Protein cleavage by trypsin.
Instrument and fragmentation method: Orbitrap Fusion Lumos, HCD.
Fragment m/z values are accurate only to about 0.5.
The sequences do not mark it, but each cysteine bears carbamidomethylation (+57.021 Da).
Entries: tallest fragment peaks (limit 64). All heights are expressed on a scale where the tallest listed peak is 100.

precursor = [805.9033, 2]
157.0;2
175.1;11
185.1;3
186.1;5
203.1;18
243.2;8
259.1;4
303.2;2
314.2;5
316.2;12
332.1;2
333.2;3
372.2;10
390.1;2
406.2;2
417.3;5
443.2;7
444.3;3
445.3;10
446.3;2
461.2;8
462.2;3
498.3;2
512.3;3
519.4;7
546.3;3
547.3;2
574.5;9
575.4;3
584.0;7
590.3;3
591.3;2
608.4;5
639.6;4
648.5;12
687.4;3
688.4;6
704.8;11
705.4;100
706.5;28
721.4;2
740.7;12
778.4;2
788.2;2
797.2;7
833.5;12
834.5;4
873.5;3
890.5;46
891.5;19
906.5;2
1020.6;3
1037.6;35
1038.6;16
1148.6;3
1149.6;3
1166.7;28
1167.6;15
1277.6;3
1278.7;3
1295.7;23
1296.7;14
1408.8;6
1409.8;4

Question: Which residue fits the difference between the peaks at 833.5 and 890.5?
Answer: Difference 57.0, in line with glycine (G) (residue mass 57.0).

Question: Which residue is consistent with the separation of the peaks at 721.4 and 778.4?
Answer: The separation is 57.0, consistent with glycine (G) at residue mass 57.0.

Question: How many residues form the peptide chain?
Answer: Residue count: 14.

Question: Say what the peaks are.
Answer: [(175.1, "a2 or y1"), (185.1, "b2-H2O"), (186.1, "b2-NH3"), (203.1, "b2"), (303.2, "y2"), (316.2, "b3"), (443.2, "y4-H2O"), (445.3, "b4"), (446.3, "b4 isotope"), (461.2, "y4"), (462.2, "y4 isotope"), (519.4, "y9 2+"), (546.3, "a5"), (574.5, "b5"), (575.4, "b5 isotope"), (584.0, "y10 2+"), (590.3, "y5-H2O"), (608.4, "y5"), (648.5, "y11 2+"), (687.4, "y6-H2O"), (688.4, "y6-NH3"), (704.8, "y12 2+"), (705.4, "y6"), (706.5, "y6 isotope"), (721.4, "b6"), (740.7, "y13 2+"), (778.4, "b7"), (797.2, "precursor-H2O 2+"), (833.5, "y7"), (834.5, "y7 isotope"), (873.5, "y8-NH3"), (890.5, "y8"), (891.5, "y8 isotope"), (906.5, "b8"), (1020.6, "y9-NH3"), (1037.6, "y9"), (1038.6, "y9 isotope"), (1148.6, "y10-H2O"), (1166.7, "y10"), (1167.6, "y10 isotope"), (1277.6, "y11-H2O"), (1278.7, "y11-NH3"), (1295.7, "y11"), (1296.7, "y11 isotope")]

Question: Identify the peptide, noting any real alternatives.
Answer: MALEEFGKPFGTQR (prob. 99%)

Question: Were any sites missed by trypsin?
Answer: Count: 0.

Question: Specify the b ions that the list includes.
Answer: b2, b3, b4, b5, b6, b7 and b8.

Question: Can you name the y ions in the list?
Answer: y2, y4, y5, y6, y7, y8, y9, y10, y11, y12 and y13.